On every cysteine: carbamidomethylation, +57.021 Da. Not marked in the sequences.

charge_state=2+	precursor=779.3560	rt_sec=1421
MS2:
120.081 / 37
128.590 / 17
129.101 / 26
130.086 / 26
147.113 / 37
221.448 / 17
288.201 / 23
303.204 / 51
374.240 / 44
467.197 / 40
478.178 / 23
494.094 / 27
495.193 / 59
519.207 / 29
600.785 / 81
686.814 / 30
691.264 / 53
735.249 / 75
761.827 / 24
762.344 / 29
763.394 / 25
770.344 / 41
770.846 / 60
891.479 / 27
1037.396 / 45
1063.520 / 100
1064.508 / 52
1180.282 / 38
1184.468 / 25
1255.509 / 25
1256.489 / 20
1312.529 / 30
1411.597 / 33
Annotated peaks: y1 (147.113), y3 (303.204), y4 (374.240), y9 (891.479), y11 (1063.520), y12^2 (600.785), y14^2 (686.814), b5 (495.193), b11 (1037.396), b11^2 (519.207), b12 (1184.468), b13 (1255.509), b14 (1312.529), b15 (1411.597), y1-H2O (129.101), y1-NH3 (130.086), a5 (467.197), p-H2O^2 (770.344), p-NH3^2 (770.846), imm F (120.081)
ID: GQDGHGDQGNAFAGVK [0.99]
Mods: none | Theoretical neutral mass: 1556.6968 Da | Bonds covered: 9 of 15 | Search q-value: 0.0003 | Organism: Homo sapiens

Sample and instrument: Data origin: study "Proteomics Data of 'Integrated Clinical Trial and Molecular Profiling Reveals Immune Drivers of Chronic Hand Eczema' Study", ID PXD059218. Sampled organism(s): Homo sapiens. Recorded for this sample: material: skin. Digestion was done with trypsin. The measurements used Orbitrap Exploris 480 as the mass spectrometer and HCD for fragmentation.